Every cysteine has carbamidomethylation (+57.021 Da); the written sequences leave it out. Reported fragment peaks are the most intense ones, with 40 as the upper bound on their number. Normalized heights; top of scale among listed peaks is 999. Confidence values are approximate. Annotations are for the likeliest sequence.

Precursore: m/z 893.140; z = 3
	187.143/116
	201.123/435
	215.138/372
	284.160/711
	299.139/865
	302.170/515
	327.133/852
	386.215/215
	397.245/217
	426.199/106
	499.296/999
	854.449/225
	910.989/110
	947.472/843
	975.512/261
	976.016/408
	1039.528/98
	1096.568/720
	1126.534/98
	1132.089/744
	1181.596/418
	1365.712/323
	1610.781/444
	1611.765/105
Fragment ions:
m/z 187.143: LT-CO internal
m/z 201.123: b2
m/z 215.138: LT internal
m/z 284.160: b3-H2O
m/z 302.170: b3
m/z 386.215: y3
m/z 397.245: b4-H2O
m/z 499.296: y4
m/z 854.449: y15++
m/z 910.989: y16++
m/z 975.512: y17++
m/z 976.016: y17++ M+1
m/z 1039.528: y18++
m/z 1096.568: y19++
m/z 1132.089: y20++
m/z 1181.596: y10
m/z 1365.712: y12
What it could be:
1. SLTLANQELTQLALHDTLTDLPNR, probability 0.99
Share of listed intensity explained: 68% | Species: Pseudomonas putida | Order not fixed by the main ion series: S1-L2, T10-L12, A13-L14, H15-D20, P22-R24

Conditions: The sample was obtained from Pseudomonas putida KT2440. Digestion protease: trypsin. Which instrument? LTQ Orbitrap XL.